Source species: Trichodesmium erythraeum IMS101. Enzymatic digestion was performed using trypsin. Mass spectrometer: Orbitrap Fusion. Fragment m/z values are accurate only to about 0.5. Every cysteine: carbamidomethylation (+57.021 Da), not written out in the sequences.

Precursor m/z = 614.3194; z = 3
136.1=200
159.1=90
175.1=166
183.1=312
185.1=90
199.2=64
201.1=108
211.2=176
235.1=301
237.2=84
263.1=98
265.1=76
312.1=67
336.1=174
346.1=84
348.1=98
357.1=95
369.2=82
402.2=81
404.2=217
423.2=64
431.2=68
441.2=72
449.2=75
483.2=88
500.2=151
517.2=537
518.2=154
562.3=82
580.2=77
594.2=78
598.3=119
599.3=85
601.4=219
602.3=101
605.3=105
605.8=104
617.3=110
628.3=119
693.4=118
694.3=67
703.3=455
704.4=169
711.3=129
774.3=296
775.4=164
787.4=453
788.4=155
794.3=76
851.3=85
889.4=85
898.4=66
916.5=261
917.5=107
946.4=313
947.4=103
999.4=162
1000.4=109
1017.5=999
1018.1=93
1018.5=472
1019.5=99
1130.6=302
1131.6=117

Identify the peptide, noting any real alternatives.
YVTYALLAGDASVLNDR
Estimated probability: 99%
Runners-up: none

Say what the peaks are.
175.1 is y1, 404.2 is y3, 517.2 is y4, 703.3 is y6, 774.3 is y7, 889.4 is y8, 946.4 is y9, 1017.5 is y10, 1130.6 is y11, 263.1 is b2, 598.3 is b5, 711.3 is b6, 999.4 is y10-18, 346.1 is b3-18, 580.2 is b5-18, 693.4 is b6-18, 235.1 is a2, 336.1 is a3, 500.2 is y4-17 or y10-18^2, 136.1 is immonium Y, 518.2 is y4 13C, 694.3 is b6-18 13C, 704.4 is y6 13C, 775.4 is y7 13C, 947.4 is y9 13C, 1000.4 is y10-18 13C, 1131.6 is y11 13C

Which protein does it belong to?
Phycobilisome protein (Tery_0998, Q117E8), residues 92 to 108.

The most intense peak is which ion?
At m/z 1017.5: y10, corresponding to the last 10 residues (AGDASVLNDR), charge 1+.